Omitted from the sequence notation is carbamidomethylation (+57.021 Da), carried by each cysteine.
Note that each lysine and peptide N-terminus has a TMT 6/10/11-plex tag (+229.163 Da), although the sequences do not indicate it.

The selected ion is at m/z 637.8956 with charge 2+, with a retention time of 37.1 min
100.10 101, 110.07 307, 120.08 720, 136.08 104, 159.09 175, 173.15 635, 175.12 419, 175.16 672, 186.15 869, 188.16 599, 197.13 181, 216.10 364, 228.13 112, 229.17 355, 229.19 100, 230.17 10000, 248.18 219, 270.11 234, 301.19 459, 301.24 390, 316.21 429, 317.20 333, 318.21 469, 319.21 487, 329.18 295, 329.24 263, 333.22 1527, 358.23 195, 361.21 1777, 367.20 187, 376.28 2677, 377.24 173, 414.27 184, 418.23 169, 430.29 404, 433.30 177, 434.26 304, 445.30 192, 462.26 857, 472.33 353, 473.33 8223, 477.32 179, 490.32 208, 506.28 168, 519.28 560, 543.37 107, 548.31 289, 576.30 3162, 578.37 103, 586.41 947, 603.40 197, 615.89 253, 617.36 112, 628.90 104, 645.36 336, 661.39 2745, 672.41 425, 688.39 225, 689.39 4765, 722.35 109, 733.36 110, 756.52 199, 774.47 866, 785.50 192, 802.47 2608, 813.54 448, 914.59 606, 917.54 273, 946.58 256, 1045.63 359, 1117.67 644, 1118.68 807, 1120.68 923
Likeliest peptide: MTGGLLPK, secure
Monoisotopic mass: 1273.7834 Da; Share of listed intensity explained: 72%; Cleavages seen: 7 of 7; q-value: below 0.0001; Neutral mass: 1273.777 Da; Residues whose order the peaks leave open: none
Marked peaks: 216.10 -> internal-TGG | 228.13 -> internal-GGL | 230.17 -> tag ion | 329.18 -> internal-TGGL | 333.22 -> a1 | 361.21 -> b1 | 376.28 -> y1 | 434.26 -> a2 | 462.26 -> b2 | 473.33 -> y2 | 519.28 -> b3 | 548.31 -> a4 | 576.30 -> b4 | 586.41 -> y3 | 628.90 -> precursor-H2O 2+ | 661.39 -> a5 | 689.39 -> b5 | 756.52 -> y5 | 774.47 -> a6 | 802.47 -> b6 | 813.54 -> y6 | 914.59 -> y7

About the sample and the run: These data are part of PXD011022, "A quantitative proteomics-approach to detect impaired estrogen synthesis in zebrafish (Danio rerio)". The sample analysed here came from Danio rerio. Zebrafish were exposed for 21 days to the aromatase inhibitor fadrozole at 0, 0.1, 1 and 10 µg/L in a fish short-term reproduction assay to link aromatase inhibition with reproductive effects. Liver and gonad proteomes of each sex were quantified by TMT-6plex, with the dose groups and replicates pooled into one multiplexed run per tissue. Recorded for this sample: material: testis; time: 21 days exposure. Digestion was done with trypsin. Instrument: Q Exactive.